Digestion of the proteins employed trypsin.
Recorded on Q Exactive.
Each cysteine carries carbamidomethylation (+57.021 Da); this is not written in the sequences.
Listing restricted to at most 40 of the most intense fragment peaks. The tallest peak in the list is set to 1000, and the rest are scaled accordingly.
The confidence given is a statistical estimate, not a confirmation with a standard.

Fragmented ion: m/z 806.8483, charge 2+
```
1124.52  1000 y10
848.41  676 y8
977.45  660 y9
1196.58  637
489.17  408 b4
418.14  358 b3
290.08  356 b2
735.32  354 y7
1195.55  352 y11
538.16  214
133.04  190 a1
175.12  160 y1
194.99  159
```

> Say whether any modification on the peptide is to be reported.
No modifications to list.

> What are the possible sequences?
CEQAFELSDASAER
Match probability: 99%

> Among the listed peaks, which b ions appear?
b2, b3 and b4.

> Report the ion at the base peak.
Identity of m/z 1124.52: y10 - the last 10 residues (FELSDASAER), charge 1+.

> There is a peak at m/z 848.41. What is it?
You are looking at y8 at m/z 848.41, which corresponds to the last 8 residues (LSDASAER), charge 1+.

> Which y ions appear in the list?
y1, y7, y8, y9, y10 and y11.